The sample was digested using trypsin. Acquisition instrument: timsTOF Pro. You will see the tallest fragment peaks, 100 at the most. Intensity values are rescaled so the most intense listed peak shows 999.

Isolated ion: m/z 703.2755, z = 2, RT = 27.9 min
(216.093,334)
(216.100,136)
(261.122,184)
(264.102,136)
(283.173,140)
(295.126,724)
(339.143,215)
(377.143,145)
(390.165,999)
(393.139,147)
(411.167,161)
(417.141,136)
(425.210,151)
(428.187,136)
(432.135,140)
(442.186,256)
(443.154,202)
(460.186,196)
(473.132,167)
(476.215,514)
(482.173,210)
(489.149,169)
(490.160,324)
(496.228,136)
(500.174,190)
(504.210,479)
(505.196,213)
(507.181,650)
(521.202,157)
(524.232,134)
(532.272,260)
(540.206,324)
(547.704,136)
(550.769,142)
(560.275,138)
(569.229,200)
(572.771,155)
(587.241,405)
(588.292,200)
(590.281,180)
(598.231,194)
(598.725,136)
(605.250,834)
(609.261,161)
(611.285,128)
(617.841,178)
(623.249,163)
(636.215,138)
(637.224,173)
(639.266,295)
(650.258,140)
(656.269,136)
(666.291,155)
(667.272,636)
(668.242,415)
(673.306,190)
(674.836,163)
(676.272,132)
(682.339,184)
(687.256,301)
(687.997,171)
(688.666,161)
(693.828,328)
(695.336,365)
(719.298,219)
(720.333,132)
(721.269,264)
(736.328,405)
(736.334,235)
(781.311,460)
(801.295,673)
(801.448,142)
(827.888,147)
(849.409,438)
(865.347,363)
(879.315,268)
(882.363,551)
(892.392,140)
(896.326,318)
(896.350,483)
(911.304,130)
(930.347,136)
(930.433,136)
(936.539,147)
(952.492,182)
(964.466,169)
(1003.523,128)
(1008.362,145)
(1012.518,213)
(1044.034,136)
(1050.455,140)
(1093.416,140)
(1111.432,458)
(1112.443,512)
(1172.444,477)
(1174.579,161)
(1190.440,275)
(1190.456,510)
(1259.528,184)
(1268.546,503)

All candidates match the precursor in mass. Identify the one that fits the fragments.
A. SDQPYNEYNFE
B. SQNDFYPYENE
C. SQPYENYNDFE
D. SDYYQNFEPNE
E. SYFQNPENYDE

Answer: C

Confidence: 99%
Fragment annotation: 216.100 is b2, 295.126 is y2, 377.143 is internal-NDF, 390.165 is internal-PYE, 393.139 is internal-YND, 476.215 is b4, 504.210 is internal-PYEN, 507.181 is y4-NH3, 521.202 is internal-ENYN, 540.206 is internal-YNDF, 587.241 is b5-H2O, 605.250 is b5, 667.272 is internal-PYENY, 687.256 is y5, 719.298 is b6, 781.311 is internal-PYENYN, 801.295 is y6, 865.347 is b7-NH3, 882.363 is b7, 930.347 is y7, 1093.416 is y8, 1111.432 is b9, 1112.443 is b9 iso1, 1172.444 is y9-H2O, 1190.456 is y9